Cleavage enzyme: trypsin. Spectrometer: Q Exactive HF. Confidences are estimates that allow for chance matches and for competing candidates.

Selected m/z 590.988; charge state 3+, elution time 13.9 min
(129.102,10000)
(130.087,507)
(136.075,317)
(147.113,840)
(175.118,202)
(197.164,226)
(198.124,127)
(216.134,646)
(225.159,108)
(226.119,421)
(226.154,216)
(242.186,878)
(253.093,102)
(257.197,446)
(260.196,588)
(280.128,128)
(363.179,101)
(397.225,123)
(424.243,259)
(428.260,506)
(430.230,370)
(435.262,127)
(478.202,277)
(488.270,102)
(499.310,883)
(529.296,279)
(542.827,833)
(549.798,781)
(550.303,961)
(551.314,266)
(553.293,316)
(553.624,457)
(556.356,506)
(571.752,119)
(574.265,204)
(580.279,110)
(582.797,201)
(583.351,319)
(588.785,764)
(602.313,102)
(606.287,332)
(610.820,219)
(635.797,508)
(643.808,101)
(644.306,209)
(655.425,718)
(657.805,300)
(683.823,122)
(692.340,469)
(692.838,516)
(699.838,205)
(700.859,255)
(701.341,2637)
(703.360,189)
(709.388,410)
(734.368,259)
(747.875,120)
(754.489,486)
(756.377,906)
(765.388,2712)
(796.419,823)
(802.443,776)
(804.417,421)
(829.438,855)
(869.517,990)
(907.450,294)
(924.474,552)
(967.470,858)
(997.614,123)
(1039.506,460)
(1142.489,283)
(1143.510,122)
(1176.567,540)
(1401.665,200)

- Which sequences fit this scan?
  - IKKPQHDQSGTYQIK - 99%

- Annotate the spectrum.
  y1-H2O 129.102 | y1-NH3 130.087 | Imm-Y 136.075 | y1 147.113 | b2-NH3 225.159 | b2 242.186 | y2 260.196 | internal PQH 363.179 | b7++ 424.243 | internal PQHD 478.202 | b8++ 488.270 | y4 551.314 | y14+++ 553.293 | y14+++ iso1 553.624 | y10-NH3++ 580.279 | y10++ 588.785 | b11-NH3++ 602.313 | b11++ 610.820 | y11-H2O++ 643.808 | y11-NH3++ 644.306 | y12-H2O++ 692.340 | y12-H2O++ iso1 692.838 | y12++ 701.341 | y6 709.388 | b13-NH3++ 747.875 | b13++ 756.377 | y13++ 765.388 | y7 796.419 | b14-NH3++ 804.417 | y14++ 829.438 | y8-NH3 907.450 | y8 924.474 | y9 1039.506 | y10 1176.567 | y12 1401.665